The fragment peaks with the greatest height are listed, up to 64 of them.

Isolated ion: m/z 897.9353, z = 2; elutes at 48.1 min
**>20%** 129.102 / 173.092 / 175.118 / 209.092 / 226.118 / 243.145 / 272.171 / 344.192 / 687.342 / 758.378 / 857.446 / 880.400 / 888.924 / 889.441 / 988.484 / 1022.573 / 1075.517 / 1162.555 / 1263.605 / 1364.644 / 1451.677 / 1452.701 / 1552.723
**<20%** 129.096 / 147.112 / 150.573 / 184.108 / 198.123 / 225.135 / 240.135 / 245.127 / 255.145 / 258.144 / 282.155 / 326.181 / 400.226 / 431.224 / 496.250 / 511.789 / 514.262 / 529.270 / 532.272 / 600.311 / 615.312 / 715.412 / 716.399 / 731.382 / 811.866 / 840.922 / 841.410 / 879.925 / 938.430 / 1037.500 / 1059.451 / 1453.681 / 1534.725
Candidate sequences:
  NKTSTTSSMVASAEQPR, 99%
Chemical formula: C71H123N23O29S
Calculated mass: 1793.8578 Da
Intensity explained: 69%
Stretches of unproven order: none
Annotated peaks: 175.12 y(1)+, 225.14 b(2)-H2O+, 226.12 b(2)-NH3+, 240.14 internal VAS-H2O, 243.15 b(2)+, 255.15 y(2)-NH3+, 258.14 internal VAS, 272.17 y(2)+, 326.18 b(3)-H2O+, 344.19 b(3)+, 400.23 y(3)+, 431.22 b(4)+, 514.26 b(5)-H2O+, 529.27 y(4)+, 532.27 b(5)+, 600.31 y(5)+, 615.31 b(6)-H2O+, 687.34 y(6)+, 758.38 y(7)+, 840.92 y(16)++, 857.45 y(8)+, 888.92 precursor-H2O++, 938.43 b(9)+, 988.48 y(9)+, 1037.50 b(10)+, 1075.52 y(10)+, 1162.56 y(11)+, 1263.61 y(12)+, 1364.64 y(13)+, 1451.68 y(14)+, 1534.73 y(15)-H2O+, 1552.72 y(15)+

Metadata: Organisms in this study: Homo sapiens and Mus musculus. The protein sample was treated with trypsin for digestion. MS/MS acquired on Q Exactive.